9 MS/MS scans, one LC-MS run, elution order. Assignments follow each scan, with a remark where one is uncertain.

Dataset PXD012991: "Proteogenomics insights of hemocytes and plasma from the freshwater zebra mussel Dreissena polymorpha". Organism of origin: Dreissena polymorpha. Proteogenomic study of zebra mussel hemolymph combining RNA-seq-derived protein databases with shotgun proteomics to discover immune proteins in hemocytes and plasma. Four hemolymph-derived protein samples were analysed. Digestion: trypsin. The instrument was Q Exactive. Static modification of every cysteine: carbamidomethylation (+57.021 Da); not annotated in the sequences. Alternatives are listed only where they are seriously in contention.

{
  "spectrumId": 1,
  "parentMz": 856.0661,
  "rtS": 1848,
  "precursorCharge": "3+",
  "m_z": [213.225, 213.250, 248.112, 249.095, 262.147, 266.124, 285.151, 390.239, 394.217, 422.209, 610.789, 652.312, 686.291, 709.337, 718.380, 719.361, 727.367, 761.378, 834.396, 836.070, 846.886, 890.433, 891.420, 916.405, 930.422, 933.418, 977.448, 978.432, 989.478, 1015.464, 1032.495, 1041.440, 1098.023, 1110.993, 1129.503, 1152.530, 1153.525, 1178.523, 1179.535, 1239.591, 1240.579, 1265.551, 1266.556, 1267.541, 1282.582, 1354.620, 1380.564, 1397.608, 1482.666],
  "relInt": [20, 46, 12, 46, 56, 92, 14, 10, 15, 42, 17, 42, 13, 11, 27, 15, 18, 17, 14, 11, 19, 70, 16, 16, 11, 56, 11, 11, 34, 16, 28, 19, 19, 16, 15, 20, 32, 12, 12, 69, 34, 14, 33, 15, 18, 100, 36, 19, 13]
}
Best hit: HQGVMVGMGLKDCYVGDEAQ[Deamidated]SKR
Match probability: 0.50
Competing matches: HQGVMVGMGLKDCYVGDEAQSKR with an M+1 precursor 0.20
The 1 Da shift has two readings: isotope or deamidation.
Ion assignments (first sequence): 248.112 = b_2-H2O, 249.095 = b_2-NH3, 266.124 = b_2, 285.151 = int QGV, 390.239 = y_3, 394.217 = a_4, 422.209 = b_4, 652.312 = b_6, 709.337 = b_7, 719.361 = y_6, 834.396 = y_7, 891.420 = y_8, 1015.464 = b_19-H2O^2, 1153.525 = y_10

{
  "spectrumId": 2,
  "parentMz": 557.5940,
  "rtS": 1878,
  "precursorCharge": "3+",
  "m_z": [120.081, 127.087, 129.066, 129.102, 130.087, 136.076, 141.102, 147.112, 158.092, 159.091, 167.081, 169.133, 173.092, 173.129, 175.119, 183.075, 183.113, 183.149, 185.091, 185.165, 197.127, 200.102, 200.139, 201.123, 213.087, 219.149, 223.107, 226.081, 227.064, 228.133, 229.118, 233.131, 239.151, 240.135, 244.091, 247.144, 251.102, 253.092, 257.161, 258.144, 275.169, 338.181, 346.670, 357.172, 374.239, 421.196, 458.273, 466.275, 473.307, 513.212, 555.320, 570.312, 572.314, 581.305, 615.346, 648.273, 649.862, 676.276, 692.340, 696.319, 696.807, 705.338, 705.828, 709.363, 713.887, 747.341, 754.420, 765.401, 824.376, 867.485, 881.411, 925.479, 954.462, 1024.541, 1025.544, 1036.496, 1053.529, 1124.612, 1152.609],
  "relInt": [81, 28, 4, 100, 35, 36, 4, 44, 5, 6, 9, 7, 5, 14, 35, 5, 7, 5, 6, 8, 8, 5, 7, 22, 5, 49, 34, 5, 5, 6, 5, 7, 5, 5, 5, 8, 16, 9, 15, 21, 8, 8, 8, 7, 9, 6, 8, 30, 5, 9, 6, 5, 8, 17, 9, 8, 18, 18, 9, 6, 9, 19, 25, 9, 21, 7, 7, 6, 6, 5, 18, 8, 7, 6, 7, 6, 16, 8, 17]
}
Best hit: M[Oxidation]LHDYIGDQDYRK with an M+1 precursor
Match probability: 0.98
Competing matches: n/a
Ion assignments: 129.102 = y_1-H2O, 130.087 = y_1-NH3, 136.076 = Y immonium, 147.112 = y_1, 197.127 = b_2-CH4SO, 233.131 = a_2, 346.670 = y_5-NH3^2, 466.275 = y_3, 513.212 = b_4, 581.305 = y_4, 676.276 = b_5, 692.340 = y_5-NH3, 696.319 = y_11-H2O^2, 696.807 = y_11-NH3^2, 709.363 = y_5, 881.411 = y_7

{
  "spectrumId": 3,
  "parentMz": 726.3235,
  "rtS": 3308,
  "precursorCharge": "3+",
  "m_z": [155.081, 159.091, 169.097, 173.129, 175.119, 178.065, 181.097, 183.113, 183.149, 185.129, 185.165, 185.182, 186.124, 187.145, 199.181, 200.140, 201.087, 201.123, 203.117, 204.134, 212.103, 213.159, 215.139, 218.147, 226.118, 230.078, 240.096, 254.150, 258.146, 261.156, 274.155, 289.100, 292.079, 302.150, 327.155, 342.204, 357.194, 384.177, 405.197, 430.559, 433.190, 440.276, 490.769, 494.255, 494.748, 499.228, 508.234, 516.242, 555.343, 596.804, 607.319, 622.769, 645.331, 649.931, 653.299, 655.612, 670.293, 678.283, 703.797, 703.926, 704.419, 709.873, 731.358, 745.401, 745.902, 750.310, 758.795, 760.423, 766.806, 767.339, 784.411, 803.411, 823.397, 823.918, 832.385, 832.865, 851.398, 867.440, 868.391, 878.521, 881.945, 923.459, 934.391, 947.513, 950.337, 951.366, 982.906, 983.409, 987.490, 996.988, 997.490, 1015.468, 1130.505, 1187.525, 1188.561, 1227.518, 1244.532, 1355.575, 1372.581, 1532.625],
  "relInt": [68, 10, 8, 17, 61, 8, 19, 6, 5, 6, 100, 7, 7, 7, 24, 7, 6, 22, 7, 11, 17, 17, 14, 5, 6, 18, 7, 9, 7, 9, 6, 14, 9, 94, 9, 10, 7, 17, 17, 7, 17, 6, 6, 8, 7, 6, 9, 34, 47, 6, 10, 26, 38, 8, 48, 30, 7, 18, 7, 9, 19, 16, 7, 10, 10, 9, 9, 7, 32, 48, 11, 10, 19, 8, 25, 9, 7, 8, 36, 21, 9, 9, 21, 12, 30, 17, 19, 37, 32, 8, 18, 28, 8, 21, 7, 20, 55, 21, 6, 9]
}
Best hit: VIPGFMCQGGDFTNHN[Ammonia-loss]GTGGK
Match probability: 0.70
Competing matches: n/a
Ion assignments: 185.165 = a_2, 186.124 = y_2-H2O, 204.134 = y_2, 213.159 = b_2, 230.078 = int GGD, 261.156 = y_3, 302.150 = int PGF, 327.155 = y_7^2, 384.177 = y_8^2, 433.190 = int PGFM, 499.228 = y_10-H2O^2, 508.234 = y_10^2, 516.242 = y_6, 622.769 = y_13^2, 645.331 = b_6, 653.299 = y_7, 678.283 = y_14-NH3^2, 750.310 = y_8-NH3, 766.806 = y_15^2, 767.339 = y_8, 868.391 = y_9, 934.391 = y_18^2, 982.906 = y_19^2, 983.409 = y_19^2 13C, 1015.468 = y_10, 1130.505 = y_11, 1187.525 = y_12, 1227.518 = y_13-NH3, 1244.532 = y_13, 1355.575 = y_14-NH3, 1372.581 = y_14, 1532.625 = y_15

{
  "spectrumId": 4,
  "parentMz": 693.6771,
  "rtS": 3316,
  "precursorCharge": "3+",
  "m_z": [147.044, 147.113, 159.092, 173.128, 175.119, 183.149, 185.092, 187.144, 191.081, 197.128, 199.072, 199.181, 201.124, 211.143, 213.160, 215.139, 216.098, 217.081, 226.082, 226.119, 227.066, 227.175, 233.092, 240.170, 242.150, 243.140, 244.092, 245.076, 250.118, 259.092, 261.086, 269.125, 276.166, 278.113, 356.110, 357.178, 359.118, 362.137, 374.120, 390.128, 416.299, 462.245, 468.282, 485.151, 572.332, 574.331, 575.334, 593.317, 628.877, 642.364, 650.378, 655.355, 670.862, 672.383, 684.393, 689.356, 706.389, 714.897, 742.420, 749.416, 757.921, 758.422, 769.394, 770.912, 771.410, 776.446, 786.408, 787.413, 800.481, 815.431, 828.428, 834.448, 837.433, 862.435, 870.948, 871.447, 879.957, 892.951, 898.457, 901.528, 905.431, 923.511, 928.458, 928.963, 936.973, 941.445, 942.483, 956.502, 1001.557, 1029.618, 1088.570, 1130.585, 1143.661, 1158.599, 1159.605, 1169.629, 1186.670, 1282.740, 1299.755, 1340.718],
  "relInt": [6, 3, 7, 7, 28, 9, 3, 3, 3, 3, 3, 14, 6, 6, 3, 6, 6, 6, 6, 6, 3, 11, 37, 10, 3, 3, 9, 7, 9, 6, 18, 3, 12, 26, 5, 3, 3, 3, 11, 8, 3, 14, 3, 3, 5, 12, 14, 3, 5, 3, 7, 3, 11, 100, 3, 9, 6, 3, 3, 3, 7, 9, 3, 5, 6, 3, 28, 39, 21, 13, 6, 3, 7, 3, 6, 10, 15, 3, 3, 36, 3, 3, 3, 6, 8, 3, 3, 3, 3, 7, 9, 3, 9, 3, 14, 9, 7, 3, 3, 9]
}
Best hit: no peptide assigned

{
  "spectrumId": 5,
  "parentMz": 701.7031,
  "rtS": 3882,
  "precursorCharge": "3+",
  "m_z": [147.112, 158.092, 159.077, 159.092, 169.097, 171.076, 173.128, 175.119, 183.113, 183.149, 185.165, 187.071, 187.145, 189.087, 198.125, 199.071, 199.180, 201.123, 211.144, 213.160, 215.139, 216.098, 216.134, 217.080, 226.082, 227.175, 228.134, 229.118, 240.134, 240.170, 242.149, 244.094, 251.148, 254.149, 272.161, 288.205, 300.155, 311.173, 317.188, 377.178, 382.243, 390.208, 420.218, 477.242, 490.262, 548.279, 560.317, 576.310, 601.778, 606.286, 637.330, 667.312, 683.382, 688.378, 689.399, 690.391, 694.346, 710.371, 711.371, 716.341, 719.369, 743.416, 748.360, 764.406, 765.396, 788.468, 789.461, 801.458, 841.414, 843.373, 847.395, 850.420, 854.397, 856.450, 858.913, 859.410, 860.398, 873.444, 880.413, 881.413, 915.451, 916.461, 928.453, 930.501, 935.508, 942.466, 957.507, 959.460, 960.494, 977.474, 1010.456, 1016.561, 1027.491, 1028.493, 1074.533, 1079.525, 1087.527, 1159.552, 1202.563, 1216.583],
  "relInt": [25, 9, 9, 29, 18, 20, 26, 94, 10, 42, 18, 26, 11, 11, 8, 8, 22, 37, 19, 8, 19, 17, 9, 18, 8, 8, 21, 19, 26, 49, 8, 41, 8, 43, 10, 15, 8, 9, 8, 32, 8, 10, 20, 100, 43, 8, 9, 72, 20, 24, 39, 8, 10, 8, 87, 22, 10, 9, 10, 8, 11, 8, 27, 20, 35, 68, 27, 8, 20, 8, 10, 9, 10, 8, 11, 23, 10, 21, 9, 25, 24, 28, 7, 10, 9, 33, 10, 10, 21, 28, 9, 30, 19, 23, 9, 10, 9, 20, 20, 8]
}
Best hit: DAKMDK[Carbamyl]AGVQDIVLVGGSTR
Match probability: 0.55
Competing matches: DAK[Carbamyl]MDKAGVQDIVLVGGSTR 0.30
Same sequence; the site is what is uncertain.
Ion assignments (first sequence): 158.092 = y_1-NH3, 159.077 = a_2, 175.119 = y_1, 187.071 = b_2, 228.134 = int AGV, 420.218 = y_4, 477.242 = y_5, 576.310 = y_6, 601.778 = b_11^2, 689.399 = y_7, 764.406 = b_14^2, 788.468 = y_8, 843.373 = b_8-NH3, 860.398 = b_8, 959.460 = b_9, 1016.561 = y_10, 1087.527 = b_10, 1202.563 = b_11

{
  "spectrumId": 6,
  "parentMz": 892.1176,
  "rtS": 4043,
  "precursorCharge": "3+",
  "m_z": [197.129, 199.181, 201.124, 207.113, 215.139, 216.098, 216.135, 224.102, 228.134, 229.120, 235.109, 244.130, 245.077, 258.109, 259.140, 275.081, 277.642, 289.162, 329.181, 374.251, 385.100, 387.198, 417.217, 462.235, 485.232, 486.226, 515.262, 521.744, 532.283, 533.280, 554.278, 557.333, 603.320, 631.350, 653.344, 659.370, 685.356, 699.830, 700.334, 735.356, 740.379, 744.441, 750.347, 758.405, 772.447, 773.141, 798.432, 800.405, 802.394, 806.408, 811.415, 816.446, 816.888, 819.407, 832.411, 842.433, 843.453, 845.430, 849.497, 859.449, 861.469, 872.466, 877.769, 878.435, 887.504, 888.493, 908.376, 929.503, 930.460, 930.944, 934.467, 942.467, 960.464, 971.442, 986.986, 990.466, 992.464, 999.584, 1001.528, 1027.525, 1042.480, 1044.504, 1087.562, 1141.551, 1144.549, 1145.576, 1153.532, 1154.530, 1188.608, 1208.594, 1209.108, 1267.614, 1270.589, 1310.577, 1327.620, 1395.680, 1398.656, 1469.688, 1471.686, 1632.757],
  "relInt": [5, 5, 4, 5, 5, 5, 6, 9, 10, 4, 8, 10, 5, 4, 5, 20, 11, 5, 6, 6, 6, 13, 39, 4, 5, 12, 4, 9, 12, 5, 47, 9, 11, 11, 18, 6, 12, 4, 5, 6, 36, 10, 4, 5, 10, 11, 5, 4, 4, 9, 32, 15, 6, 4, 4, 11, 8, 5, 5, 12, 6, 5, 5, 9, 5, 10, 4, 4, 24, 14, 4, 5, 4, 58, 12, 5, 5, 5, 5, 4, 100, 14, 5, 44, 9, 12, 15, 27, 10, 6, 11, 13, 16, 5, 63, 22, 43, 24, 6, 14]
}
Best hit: SK[Carbamyl]KDTVIGGLYAAGEVACASVHGANR
Match probability: 0.70
Competing matches: SKK[Carbamyl]DTVIGGLYAAGEVACASVHGANR 0.20
Same sequence; the site is what is uncertain.
Ion assignments (first sequence): 201.124 = int TV, 207.113 = int YA-CO, 216.135 = int KD-CO, 228.134 = int IGG, 229.120 = int EV, 235.109 = int YA, 244.130 = int KD, 258.109 = int AGE, 259.140 = b_2, 277.642 = y_5^2, 289.162 = y_2, 417.217 = y_4, 485.232 = b_4-NH3, 486.226 = y_9^2, 521.744 = y_10^2, 554.278 = y_5, 603.320 = b_5, 653.344 = y_6, 685.356 = b_6-NH3, 699.830 = y_14^2, 700.334 = y_14^2 13C, 735.356 = y_15^2, 740.379 = y_7, 758.405 = b_15-H2O^2, 798.432 = b_7-NH3, 811.415 = y_8, 816.888 = y_16^2, 843.453 = b_17-H2O^2, 929.503 = b_9, 930.460 = y_19^2, 971.442 = y_9, 986.986 = y_20^2, 1027.525 = y_21-H2O^2, 1042.480 = y_10, 1141.551 = y_11, 1144.549 = y_23^2, 1188.608 = b_11-NH3, 1208.594 = y_24^2, 1270.589 = y_12, 1310.577 = y_13-NH3, 1327.620 = y_13, 1398.656 = y_14, 1469.688 = y_15, 1632.757 = y_16

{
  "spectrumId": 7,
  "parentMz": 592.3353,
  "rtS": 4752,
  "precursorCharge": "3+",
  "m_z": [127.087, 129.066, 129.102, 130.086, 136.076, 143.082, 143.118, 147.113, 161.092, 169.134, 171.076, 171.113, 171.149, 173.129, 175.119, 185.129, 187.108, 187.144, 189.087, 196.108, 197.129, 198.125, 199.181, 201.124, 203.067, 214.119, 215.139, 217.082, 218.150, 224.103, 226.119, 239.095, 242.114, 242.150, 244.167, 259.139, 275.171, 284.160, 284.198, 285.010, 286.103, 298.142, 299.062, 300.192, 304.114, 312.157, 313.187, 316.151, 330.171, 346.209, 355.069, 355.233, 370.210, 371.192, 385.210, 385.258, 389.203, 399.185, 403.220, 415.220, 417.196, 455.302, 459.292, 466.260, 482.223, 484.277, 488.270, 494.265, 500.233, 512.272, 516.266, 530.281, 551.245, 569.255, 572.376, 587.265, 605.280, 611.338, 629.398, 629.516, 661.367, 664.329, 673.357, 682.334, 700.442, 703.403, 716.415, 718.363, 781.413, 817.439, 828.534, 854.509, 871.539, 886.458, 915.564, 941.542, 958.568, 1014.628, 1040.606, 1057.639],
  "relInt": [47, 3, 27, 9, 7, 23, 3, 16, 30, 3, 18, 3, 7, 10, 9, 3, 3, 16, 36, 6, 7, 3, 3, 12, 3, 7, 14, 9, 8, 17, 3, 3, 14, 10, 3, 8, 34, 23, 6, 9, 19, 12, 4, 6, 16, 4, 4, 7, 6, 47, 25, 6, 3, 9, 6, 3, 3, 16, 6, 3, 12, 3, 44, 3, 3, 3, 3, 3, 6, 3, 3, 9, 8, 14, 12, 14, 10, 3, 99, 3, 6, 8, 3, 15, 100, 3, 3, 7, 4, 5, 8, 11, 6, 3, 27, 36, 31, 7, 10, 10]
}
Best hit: STLTDSLVSK[Carbamyl]AGIIAGAK
Match probability: 0.90
Competing matches: n/a
Ion assignments: 129.066 = int AG, 129.102 = y_1-H2O, 130.086 = y_1-NH3, 143.118 = int GI-CO, 147.113 = y_1, 161.092 = a_2, 171.076 = b_2-H2O, 171.113 = int GI, 185.129 = int IA, 187.108 = int VS, 187.144 = int TL-CO, 189.087 = b_2, 197.129 = int TL-H2O, 201.124 = y_2-NH3, 203.067 = int DS, 215.139 = int TL, 217.082 = int TD, 218.150 = y_2, 242.150 = int AGI, 259.139 = int SK[Carbamyl], 275.171 = y_3, 284.160 = b_3-H2O, 284.198 = int GII, 286.103 = int TDS-H2O, 298.142 = int DSL-H2O, 300.192 = int SLV, 304.114 = int TDS, 313.187 = int IAGA, 316.151 = int DSL, 346.209 = y_4, 355.233 = int AGII, 385.210 = b_4-H2O, 403.220 = b_4, 415.220 = int DSLV, 417.196 = int LTDS, 459.292 = y_5, 500.233 = b_5-H2O, 572.376 = y_6, 587.265 = b_6-H2O, 605.280 = b_6, 629.398 = y_7, 700.442 = y_8, 718.363 = b_7, 854.509 = y_9-NH3, 871.539 = y_9, 886.458 = b_9-H2O, 941.542 = y_10-NH3, 958.568 = y_10, 1040.606 = y_11-NH3, 1057.639 = y_11

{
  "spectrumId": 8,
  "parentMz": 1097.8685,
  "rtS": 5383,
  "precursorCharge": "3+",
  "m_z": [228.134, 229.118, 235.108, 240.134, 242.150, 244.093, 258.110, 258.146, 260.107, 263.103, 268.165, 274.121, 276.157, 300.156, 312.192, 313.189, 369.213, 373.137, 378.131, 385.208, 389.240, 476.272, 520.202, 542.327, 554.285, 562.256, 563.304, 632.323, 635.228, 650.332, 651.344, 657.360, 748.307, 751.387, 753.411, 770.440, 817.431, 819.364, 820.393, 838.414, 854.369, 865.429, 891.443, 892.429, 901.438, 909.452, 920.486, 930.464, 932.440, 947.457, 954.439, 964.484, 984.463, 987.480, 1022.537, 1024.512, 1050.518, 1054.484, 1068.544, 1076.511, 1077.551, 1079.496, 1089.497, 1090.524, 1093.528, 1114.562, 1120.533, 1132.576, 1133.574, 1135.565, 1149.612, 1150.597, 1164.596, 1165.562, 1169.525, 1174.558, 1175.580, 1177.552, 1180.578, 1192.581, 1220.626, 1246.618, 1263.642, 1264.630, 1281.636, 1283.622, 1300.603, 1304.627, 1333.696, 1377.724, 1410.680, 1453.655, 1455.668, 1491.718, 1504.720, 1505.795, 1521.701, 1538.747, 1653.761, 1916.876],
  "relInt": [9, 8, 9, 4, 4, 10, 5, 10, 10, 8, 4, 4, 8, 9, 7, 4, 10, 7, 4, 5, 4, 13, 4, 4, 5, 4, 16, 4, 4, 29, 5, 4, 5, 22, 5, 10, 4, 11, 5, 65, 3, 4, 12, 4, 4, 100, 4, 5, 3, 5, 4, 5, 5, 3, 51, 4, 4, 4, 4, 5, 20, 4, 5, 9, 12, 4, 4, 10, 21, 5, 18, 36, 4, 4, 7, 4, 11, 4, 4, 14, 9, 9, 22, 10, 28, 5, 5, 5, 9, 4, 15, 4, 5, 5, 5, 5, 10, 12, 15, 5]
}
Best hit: DIKEK[Carbamyl]LCYVALDFDQEMQIASTSSSLEK
Match probability: 0.45
Competing matches: DIK[Carbamyl]EKLCYVALDFDQEMQIASTSSSLEK 0.45
Same sequence; the site is what is uncertain.
Ion assignments (first sequence): 229.118 = b_2, 235.108 = int DF-CO, 242.150 = int QI, 244.093 = int DQ, 258.110 = int QE, 258.146 = y_2-H2O, 260.107 = int MQ, 263.103 = int DF, 274.121 = int LC, 276.157 = y_2, 300.156 = int ALD, 313.189 = int QIA, 373.137 = int DQE, 378.131 = int DFD, 389.240 = y_3, 476.272 = y_4, 520.202 = int FDQE, 542.327 = int IKEK[Carbamyl], 563.304 = y_5, 632.323 = b_10^2, 650.332 = y_6, 657.360 = b_5, 751.387 = y_7, 753.411 = b_6-NH3, 770.440 = b_6, 820.393 = y_8-H2O, 838.414 = y_8, 891.443 = y_9-H2O, 892.429 = y_9-NH3, 909.452 = y_9, 930.464 = b_7, 932.440 = b_15-H2O^2, 1022.537 = y_10, 1076.511 = b_8-NH3, 1093.528 = b_8, 1132.576 = y_11-H2O, 1133.574 = y_11-NH3, 1150.597 = y_11, 1175.580 = b_9-NH3, 1246.618 = b_10-NH3, 1263.642 = b_10, 1264.630 = y_12-NH3, 1281.636 = y_12, 1410.680 = y_13, 1521.701 = y_14-NH3, 1538.747 = y_14, 1653.761 = y_15

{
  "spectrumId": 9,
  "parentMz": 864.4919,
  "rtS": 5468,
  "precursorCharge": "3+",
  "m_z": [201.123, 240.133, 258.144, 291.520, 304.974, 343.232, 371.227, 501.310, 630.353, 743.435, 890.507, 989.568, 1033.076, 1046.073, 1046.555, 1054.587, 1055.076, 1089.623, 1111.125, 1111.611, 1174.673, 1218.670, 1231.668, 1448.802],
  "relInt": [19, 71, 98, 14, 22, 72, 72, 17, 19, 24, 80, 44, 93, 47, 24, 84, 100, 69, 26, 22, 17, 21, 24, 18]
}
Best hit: ISGLIYEETRGVLK[Carbamyl]VFLENVIR
Match probability: 0.30
Competing matches: n/a
Ion assignments: 201.123 = b_2, 240.133 = b_3-H2O, 258.144 = b_3, 343.232 = a_4, 371.227 = b_4, 501.310 = y_4, 630.353 = y_5, 743.435 = y_6, 890.507 = y_7, 989.568 = y_8, 1046.073 = b_18^2, 1054.587 = y_17^2, 1111.125 = y_18^2